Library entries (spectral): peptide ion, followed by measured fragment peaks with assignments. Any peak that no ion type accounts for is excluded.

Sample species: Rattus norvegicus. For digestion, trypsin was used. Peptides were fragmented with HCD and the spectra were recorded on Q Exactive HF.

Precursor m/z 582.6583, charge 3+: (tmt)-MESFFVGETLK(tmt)
102.056 (134) immonium E
104.054 (77) immonium M
120.081 (999) immonium F
157.097 (29) int. VG
159.077 (34) int. GE-CO
187.072 (86) int. GE
213.087 (36) int. ET-H2O
230.171 (232) cleaved tag
231.096 (46) int. ET
235.109 (32) int. SF
270.109 (45) int. GET-H2O
288.119 (41) int. GET
361.210 (29) b1
376.276 (838) y1
379.733 (29) y5-H2O 2+
489.361 (324) y2
490.252 (38) b2
559.280 (32) b3-H2O
577.285 (132) b3
590.407 (235) y3
696.360 (75) a4
719.455 (65) y4
724.355 (512) b4
758.465 (108) y5-H2O
776.474 (233) y5
843.428 (85) a5
871.424 (491) b5
970.493 (96) b6
1027.514 (58) b7
Probability: 99%